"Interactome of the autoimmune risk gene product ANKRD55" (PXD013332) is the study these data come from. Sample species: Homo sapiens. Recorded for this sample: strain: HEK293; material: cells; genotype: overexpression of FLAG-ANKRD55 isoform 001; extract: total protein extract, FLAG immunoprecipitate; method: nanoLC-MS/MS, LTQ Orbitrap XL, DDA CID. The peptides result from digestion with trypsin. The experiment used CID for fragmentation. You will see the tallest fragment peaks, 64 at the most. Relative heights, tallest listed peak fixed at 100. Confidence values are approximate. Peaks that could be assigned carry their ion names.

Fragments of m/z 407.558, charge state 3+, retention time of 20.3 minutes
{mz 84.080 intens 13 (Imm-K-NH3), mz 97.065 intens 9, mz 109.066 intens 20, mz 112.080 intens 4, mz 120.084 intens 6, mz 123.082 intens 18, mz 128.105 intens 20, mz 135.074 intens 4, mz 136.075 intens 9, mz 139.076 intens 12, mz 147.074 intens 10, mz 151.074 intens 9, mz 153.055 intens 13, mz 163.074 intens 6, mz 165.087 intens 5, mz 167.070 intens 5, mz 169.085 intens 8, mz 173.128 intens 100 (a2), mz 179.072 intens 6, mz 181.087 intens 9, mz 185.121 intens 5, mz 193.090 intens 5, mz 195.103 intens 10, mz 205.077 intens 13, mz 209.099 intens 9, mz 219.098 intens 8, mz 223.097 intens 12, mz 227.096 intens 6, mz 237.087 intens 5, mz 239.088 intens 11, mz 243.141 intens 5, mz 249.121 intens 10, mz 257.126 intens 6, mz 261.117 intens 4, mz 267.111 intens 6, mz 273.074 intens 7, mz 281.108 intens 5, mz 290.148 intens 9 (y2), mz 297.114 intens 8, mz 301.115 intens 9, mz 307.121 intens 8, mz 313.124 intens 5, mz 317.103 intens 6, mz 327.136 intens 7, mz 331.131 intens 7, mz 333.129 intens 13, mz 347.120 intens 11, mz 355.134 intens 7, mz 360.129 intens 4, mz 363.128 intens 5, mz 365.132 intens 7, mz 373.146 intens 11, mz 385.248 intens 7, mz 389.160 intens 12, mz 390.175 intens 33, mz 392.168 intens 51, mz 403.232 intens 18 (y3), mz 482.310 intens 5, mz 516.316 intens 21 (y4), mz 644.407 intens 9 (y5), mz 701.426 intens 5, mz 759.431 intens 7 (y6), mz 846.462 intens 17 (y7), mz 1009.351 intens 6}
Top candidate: TVSSSDKLLDR
P(correct): 85%
Modifications: none | Formula: C50H89N15O20 | Taxon: Homo sapiens | Specificity: one end was not made by the enzyme | Order taken from the database: T1-S4, D10-R11